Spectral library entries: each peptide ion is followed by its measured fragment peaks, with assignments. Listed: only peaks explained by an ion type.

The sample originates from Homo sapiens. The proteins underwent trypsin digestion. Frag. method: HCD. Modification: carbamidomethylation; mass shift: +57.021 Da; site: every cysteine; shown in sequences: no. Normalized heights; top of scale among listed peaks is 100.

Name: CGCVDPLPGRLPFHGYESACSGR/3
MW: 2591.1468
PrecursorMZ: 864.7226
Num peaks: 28
110.071 20 Imm-H
120.081 4 Imm-F
133.043 14 a1
136.076 4 Imm-Y
175.119 5 y1
218.059 9 b2
350.096 3 a3
375.133 5 CVD internal
378.090 35 b3
477.159 5 b4
562.234 6 y10(2+)
574.178 3 b5-18
592.185 13 b5
637.266 5 y6
766.318 3 y7
802.320 3 b7
847.401 3 y15(2+)
887.407 4 y16-17(2+)
887.910 6 y16-17(2+) 13C
895.922 33 y16(2+)
929.376 5 y8
952.466 3 y17(2+)
986.396 12 y9
991.982 3 y18-18(2+)
992.488 5 y18-18(2+) 13C
1000.992 100 y18(2+)
1058.502 15 y19(2+)
1108.038 6 y20(2+)
Reliability: firm

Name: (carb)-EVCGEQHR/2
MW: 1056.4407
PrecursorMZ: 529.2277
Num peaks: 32
133.043 26 Imm-C(cam)
145.061 25 a1
173.056 81 b1
175.119 29 y1
190.064 2 CG-28 internal
218.059 2 CG internal
232.111 3 VC-28 internal
254.113 2 b2-18
260.106 5 VC internal
272.124 13 b2
294.167 2 y2-18
295.151 4 y2-17
312.178 18 y2
313.654 4 y5(2+)
347.102 5 CGE internal
384.663 5 y6-18(2+)
385.155 15 y6-17(2+)
393.669 28 y6(2+)
423.208 4 y3-17
440.236 22 y3
443.202 9 y7(2+)
475.160 2 CGEQ internal
520.714 2 precursor-17(2+)
569.279 10 y4
608.291 4 y5-18
609.272 7 y5-17
626.300 86 y5
768.320 5 y6-18
769.303 14 y6-17
786.331 100 y6
868.374 2 y7-17
885.399 27 y7
Reliability: firm

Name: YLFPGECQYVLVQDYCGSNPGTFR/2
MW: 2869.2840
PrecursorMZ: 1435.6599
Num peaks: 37
120.081 17 Imm-F
136.076 20 Imm-Y
155.082 9 PG internal
175.120 24 y1
249.161 31 a2
277.155 43 b2
284.124 32 PGE internal
289.098 7 CQ internal
322.187 10 y2
423.235 9 y3
424.225 6 b3
431.194 8 FPGE internal
444.155 24 PGEC internal
452.161 14 CQY internal
480.256 10 y4
551.232 8 CQYV internal
572.214 31 PGECQ internal
577.312 100 y5
691.355 18 y6
735.279 39 PGECQY internal
778.386 7 y7
995.432 36 b8
1158.502 59 b9
1215.034 7 y21-18(2+)
1215.534 15 y21-17(2+)
1224.053 77 y21(2+)
1257.563 18 b10
1273.528 48 y11
1297.593 21 y22(2+)
1370.635 13 b11
1384.566 14 y12-17
1401.592 93 y12
1469.702 8 b12
1500.659 66 y13
1613.745 78 y14
1712.822 32 b14
1875.868 17 b15
Reliability: firm